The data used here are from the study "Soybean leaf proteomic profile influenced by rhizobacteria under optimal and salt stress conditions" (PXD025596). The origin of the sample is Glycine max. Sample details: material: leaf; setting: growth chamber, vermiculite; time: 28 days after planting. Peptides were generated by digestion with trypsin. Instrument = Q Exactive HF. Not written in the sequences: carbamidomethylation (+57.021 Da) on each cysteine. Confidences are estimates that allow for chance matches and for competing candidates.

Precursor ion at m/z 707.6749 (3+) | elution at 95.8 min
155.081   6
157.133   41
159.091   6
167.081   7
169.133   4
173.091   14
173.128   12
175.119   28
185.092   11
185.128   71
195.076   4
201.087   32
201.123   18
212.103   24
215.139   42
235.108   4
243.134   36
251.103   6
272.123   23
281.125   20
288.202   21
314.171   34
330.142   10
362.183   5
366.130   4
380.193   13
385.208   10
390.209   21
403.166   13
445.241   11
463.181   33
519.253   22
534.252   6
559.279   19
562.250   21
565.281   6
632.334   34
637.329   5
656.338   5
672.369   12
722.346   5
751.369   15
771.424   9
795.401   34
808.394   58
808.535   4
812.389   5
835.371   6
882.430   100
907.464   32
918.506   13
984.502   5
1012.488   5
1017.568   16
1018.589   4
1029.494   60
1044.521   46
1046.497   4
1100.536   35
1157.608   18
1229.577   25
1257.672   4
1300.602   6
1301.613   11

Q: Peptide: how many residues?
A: Number of residues: 18.

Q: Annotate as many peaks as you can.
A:
y1 175.119
a2 215.139
b2 243.134
y2 288.202
int(SYD) 366.130
b3 403.166
int(PSYD) 463.181
int(PSYDV) 562.250
y5 637.329
y6 751.369
y7 808.394
y8 907.464
y9 1044.521
y10 1157.608

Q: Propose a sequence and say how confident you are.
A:
* IECPSYDVIHVGNGYEIR 0.99
Likely also present: LAEAFSYLETNR/2 at m/z 707.35, with b2 185.128, b3 314.171, b4 385.208, y3 390.209, y4 519.253, y5 632.334, y6 795.401, y7 882.430, y8 1029.494, y9 1100.536, y10 1229.577